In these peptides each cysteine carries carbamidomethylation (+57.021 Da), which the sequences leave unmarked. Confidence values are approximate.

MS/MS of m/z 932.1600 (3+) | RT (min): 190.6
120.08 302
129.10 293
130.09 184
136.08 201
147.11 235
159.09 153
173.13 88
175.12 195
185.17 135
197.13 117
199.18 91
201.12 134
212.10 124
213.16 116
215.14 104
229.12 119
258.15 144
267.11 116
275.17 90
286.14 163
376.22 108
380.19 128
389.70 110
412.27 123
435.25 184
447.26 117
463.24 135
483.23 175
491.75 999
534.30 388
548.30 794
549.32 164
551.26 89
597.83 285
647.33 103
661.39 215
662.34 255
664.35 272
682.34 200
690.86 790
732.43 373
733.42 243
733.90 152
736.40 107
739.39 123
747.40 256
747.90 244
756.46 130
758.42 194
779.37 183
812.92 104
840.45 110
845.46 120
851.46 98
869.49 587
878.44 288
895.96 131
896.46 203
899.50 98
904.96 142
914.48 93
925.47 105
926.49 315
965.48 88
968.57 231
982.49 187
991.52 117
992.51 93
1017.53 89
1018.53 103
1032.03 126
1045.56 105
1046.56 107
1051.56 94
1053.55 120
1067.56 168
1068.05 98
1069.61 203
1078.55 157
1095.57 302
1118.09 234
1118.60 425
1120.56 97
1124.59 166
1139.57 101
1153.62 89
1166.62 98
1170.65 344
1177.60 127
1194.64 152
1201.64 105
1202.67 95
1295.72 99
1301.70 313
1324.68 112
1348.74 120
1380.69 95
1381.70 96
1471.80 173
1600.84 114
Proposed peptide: AKVIHDNFGIVEGLMTTVHAITATQK
ID confidence: 0.90
Modifications: none
Monoisotopic mass: 2793.4847 Da
Mass error: -9.5 ppm
Intensity explained: 52%
Source protein: Glyceraldehyde-3-phosphate dehydrogenase (GAPDH, P04406)
Organism: Homo sapiens
Measured neutral mass: 2793.458 Da
Matched peaks: 120.08 is Imm-F, 129.10 is y1-H2O, 130.09 is y1-NH3, 147.11 is y1, 173.13 is int TV-CO, 185.17 is int VI-CO, 197.13 is int IT-H2O, 201.12 is int TV, 213.16 is int VI, 215.14 is int IT, 229.12 is int VE, 258.15 is y2-NH3, 275.17 is y2, 286.14 is int VEG, 376.22 is y3, 435.25 is y8²⁺, 447.26 is y4, 548.30 is y5, 597.83 is b11²⁺, 661.39 is y6, 662.34 is b12²⁺, 682.34 is b13-NH3²⁺, 690.86 is b13²⁺, 732.43 is y7, 736.40 is y14²⁺, 747.40 is b14²⁺, 812.92 is b15²⁺, 851.46 is y8-H2O, 869.49 is y8, 904.96 is b17-H2O²⁺, 926.49 is parent-NH3³⁺, 965.48 is b9-NH3, 968.57 is y9, 1032.03 is b19²⁺, 1067.56 is b20²⁺, 1069.61 is y10, 1095.57 is b10, 1153.62 is y11-NH3, 1170.65 is y11, 1194.64 is b11, 1201.64 is b23-NH3²⁺, 1301.70 is y12, 1324.68 is b25²⁺, 1471.80 is y14, 1600.84 is y15

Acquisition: The origin of the sample is Homo sapiens. Experimental condition: run type: fraction series; strain: HEK293; material: cells; dose: 250 µg peptide; fraction: 05. Frag. method: HCD.